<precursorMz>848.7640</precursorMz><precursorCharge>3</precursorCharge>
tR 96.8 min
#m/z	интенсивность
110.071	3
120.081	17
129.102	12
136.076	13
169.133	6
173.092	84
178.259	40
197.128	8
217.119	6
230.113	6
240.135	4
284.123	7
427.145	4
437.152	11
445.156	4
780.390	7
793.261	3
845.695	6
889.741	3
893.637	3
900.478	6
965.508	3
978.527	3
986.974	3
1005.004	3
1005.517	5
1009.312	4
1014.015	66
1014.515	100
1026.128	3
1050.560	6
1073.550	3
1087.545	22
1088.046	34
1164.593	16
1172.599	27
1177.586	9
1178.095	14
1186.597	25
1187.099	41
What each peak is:
1014.515	b17++ isotope
173.092	y2
1014.015	b17++
1187.099	b20++ isotope
1088.046	b18++ isotope
1186.597	b20++
1087.545	b18++
120.081	immonium F
1178.095	b20-H2O++ isotope
1177.586	b20-H2O++
1050.560	y18++
427.145	b4-H2O
445.156	b4
1005.004	b17-H2O++
Leading candidate: (ac)-ADSELQLVEQRIRSFPDFPTPG (weak, 60%)

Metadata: The sample analysed here came from Homo sapiens. No enzymatic digestion preceded the measurement of these peptides. The mass spectrometer used was Orbitrap Fusion Lumos, with HCD as the fragmentation method.